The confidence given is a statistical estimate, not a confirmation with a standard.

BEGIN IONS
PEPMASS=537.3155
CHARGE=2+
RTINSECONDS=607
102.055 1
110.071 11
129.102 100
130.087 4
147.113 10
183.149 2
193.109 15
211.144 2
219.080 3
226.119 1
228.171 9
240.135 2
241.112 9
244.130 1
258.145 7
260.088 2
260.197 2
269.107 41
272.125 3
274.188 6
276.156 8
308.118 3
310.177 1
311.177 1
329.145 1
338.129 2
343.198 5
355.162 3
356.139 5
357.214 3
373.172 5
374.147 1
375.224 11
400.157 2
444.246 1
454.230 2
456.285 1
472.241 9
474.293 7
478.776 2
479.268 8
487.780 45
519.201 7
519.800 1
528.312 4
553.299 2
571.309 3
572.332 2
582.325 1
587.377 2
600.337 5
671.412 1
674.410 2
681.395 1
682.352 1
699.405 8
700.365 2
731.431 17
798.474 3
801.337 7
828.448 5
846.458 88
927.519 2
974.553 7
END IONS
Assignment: VKDGSIVVEK
Probability: 0.99
Modified residues: none | Precursor error: +3.4 ppm | Share of listed intensity explained: 71% | Bond coverage: 9 of 9 | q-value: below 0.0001 | Protein: Asp-tRNAAsn/Glu-tRNAGln amidotransferase subunit C (MMP0575, Q6LZP9) | Residues: 65-74 | Order not fixed by the main ion series: none
Fragment ions:
102.055	imm. E
129.102	y1-H2O
130.087	y1-NH3
147.113	y1
211.144	b2-NH3
228.171	b2
244.130	b5(2+)
258.145	y2-H2O
260.088	int. DGS
276.156	y2
343.198	b3
357.214	y3-H2O
373.172	int. DGSI
375.224	y3
456.285	y4-H2O
474.293	y4
478.776	y9-H2O(2+)
479.268	y9-NH3(2+)
487.780	y9(2+)
528.312	precursor-H2O(2+)
582.325	b6-H2O
587.377	y5
600.337	b6
671.412	a7
674.410	y6
681.395	b7-H2O
699.405	b7
731.431	y7
798.474	b8
828.448	y8-H2O
846.458	y8
927.519	b9
974.553	y9

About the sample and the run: Organisms in this study: Nitratidesulfovibrio vulgaris str. Hildenborough and Methanococcus maripaludis S2. Recorded for this sample: treatment: monoculture; material: whole cells; medium: CCMA medium, anaerobic, 37 °C; time: stationary phase. The peptides come from proteins digested with trypsin. Spectra from Orbitrap Exploris 480, fragmentation method HCD.